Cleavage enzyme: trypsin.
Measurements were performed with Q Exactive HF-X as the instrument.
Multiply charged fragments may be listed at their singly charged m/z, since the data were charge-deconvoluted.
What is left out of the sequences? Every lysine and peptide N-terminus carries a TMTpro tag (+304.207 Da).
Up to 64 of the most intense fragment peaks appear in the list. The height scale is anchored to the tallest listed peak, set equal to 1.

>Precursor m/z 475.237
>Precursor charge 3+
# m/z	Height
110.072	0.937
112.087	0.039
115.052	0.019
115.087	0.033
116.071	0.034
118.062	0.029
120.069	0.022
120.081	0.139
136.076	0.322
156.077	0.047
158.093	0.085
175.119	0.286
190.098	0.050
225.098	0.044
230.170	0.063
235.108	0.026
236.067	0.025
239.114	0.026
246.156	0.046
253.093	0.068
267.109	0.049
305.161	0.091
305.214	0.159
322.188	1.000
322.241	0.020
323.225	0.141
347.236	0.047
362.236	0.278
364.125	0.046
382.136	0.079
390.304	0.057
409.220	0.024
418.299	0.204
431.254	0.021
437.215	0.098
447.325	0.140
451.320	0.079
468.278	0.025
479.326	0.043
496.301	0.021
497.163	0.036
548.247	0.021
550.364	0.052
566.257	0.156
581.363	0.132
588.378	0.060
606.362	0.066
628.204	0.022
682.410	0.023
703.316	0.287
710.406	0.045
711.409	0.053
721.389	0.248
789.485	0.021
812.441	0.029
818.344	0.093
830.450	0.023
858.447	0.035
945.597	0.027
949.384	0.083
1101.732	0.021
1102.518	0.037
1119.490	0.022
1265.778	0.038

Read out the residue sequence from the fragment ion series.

The precursor sits at m/z 475.237 with charge 3+, so the neutral mass is 1422.689 Da.

From a start of water plus a proton (19.018), the y ions read from the C-terminal end:
y1 175.119: +156.101 = R
y2 322.188: +147.069 = F
y3 437.215: +115.027 = D
y4 566.257: +129.042 = E
y5 703.316: +137.059 = H
y6 818.344: +115.028 = D
y7 949.384: +131.040 = M
Delta mass, final y ion to intact peptide (MH+): 474.31 = a mass that would fit A + V, or G + L/I, after taking off the terminal +304.21

b series, reading in from the N-terminus, initial value a proton (1.007):
b1 362.236: +361.229 = G with the terminal +304.21
b3 606.362: +244.126 = a mass that would fit F + P, or L/I + M
b4 721.389: +115.027 = D
b5 858.447: +137.058 = H
b7 1102.518: +244.071 = a mass that would fit D + E, or M(+15.99) + P
End of the b ladder to MH+ - H2O: 303.17 = a mass that would fit F + R

Joining the ladders at b 362.236 and y 949.384: 113.08 = L/I

Spectrum assigned to GLMDHEDFR (calc. 1422.689 Da). The mass differences alone cannot distinguish L from I.

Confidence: 99%
Annotated peaks: H immonium = 110.072; R-NH3 immonium = 112.087; F immonium = 120.081; y1-NH3 = 158.093; y1 = 175.119; int DH-CO = 225.098; int HE-CO = 239.114; int DH = 253.093; int HE = 267.109; y2-NH3 = 305.161; tag ion = 305.214; y2 = 322.188; b1 = 362.236; int DHE-H2O = 364.125; int DHE = 382.136; y3 = 437.215; a2 = 447.325; int DHED = 497.163; y4-H2O = 548.247; y4 = 566.257; b3 = 606.362; y5 = 703.316; b4 = 721.389; y6 = 818.344; a5 = 830.450; b5 = 858.447; y7 = 949.384; b7 = 1102.518